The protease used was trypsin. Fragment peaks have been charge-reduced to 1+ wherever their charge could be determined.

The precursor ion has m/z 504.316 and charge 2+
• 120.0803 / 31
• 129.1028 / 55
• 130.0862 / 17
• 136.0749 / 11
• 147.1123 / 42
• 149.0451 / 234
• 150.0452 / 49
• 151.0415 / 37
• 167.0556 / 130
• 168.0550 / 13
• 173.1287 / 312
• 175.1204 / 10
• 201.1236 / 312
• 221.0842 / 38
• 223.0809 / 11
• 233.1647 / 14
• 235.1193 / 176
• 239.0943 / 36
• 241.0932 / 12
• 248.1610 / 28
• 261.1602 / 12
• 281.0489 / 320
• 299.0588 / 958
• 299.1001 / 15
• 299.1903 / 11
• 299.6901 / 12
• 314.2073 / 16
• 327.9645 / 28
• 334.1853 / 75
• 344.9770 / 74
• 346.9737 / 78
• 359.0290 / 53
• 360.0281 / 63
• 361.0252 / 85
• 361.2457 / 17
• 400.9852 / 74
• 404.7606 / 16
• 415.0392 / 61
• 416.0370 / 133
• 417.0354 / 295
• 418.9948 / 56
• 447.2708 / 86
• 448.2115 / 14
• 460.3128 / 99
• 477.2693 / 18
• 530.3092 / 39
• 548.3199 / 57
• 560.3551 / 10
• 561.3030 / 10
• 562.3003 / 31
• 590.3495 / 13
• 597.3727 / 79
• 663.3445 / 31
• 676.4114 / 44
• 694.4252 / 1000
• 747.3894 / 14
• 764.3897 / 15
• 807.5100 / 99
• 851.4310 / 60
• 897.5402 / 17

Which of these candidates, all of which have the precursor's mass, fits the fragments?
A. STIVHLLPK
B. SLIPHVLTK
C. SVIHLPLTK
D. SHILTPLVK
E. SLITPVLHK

Best fit: B
b and y ions matched: 1 for A, 11 for B, 3 for C, 1 for D and 5 for E.

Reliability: very strong
Identified fragments: 129.1028: y_1-H2O, 130.0862: y_1-NH3, 147.1123: y_1, 173.1287: a_2, 201.1236: b_2, 248.1610: y_2, 299.1903: y_5²⁺, 314.2073: b_3, 334.1853: int PHV, 361.2457: y_3, 447.2708: int IPHV, 460.3128: y_4, 530.3092: b_5-H2O, 548.3199: b_5, 597.3727: y_5, 676.4114: y_6-H2O, 694.4252: y_6, 807.5100: y_7